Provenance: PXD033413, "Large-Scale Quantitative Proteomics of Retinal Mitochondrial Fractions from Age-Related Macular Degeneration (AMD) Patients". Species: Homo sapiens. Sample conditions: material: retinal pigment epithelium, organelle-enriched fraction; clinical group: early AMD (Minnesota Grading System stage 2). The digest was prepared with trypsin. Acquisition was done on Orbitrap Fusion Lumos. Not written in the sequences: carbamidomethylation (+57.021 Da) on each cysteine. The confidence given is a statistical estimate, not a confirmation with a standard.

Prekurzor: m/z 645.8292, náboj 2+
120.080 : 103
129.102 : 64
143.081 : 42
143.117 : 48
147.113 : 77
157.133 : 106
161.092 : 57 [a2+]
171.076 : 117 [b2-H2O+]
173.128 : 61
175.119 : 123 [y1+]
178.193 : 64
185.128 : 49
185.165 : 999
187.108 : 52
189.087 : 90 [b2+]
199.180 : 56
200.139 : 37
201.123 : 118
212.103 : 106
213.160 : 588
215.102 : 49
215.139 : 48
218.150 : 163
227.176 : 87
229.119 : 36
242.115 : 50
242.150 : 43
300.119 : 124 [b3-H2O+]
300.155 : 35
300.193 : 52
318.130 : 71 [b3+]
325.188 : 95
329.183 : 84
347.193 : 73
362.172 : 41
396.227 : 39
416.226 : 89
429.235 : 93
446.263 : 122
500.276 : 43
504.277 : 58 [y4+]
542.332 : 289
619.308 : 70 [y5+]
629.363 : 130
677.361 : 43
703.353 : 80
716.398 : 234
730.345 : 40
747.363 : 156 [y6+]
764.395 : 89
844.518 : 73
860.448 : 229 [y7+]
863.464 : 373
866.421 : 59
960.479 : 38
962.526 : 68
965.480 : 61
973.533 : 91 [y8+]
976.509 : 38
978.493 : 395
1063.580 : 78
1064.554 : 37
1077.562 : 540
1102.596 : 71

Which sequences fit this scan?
{"STEILQDLTDR": "99%"}
Likely also present: VIVDFSSPNIAK (2+, m/z 645.36): 147.11 (y1+); 213.16 (b2+); 218.15 (y2+); 542.33 (y5+); 629.36 (y6+); 716.40 (y7+); 863.46 (y8+); 978.49 (y9+); 1077.56 (y10+)